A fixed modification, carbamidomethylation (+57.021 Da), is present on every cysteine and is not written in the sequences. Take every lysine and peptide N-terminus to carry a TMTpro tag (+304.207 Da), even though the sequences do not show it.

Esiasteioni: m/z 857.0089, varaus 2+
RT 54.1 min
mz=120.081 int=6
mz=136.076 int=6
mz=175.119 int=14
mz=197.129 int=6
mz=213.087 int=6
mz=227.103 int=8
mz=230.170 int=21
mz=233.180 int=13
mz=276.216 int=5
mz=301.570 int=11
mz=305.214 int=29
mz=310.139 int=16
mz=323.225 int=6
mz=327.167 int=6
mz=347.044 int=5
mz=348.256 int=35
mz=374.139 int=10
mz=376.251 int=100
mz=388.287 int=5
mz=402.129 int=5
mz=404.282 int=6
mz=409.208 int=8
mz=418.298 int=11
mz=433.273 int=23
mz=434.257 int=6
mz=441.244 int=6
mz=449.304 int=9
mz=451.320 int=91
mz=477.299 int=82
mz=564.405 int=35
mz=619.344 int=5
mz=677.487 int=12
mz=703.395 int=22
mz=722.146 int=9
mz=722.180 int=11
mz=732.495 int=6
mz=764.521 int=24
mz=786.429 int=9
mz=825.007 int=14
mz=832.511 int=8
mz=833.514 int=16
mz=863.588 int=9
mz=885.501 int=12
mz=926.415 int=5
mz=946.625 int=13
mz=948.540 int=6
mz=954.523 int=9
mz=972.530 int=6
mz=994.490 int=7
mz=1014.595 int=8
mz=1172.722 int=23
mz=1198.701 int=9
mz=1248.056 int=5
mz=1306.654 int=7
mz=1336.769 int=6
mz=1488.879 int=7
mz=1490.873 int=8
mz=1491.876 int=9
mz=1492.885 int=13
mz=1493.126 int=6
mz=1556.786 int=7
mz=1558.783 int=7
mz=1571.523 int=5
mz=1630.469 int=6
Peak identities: {"y1 +K": 451.32, "y2 +L": 564.41, "y3 +L": 677.49, "y4 +S": 764.52, "y5 +V": 863.59, "b1 +A": 376.25, "b2 +T": 477.30, "b4 +PE": 703.40, "y6-CH4SO": 946.63, "y8-CH4SO": 1172.72, "b5-CH4SO": 786.43, "b6-CH4SO": 885.50, "b7-CH4SO": 972.53, "b9-CH4SO": 1198.70, "a1": 348.26, "a2": 449.30, "precursor-CH4SO++": 825.01, "PE internal": 227.10, "PEM[Oxidation] internal": 374.14, "whole tag": 305.21}
Assignment: ATPEM[Oxidation]VSLLK (0.99)
Modifications: oxidation on M5
Elemental formula: C64[13C]14H135N13[15N]4O22S
Monoisotopic mass: 1712.0039 Da
Intensity explained: 60%
Cleavages seen: 8 of 9
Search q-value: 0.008

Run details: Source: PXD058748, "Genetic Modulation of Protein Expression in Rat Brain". Sample source (organism): Rattus norvegicus. Sample details: material: whole brain. Enzymatic digestion was performed using trypsin. How were the spectra acquired? On Orbitrap Fusion, using HCD.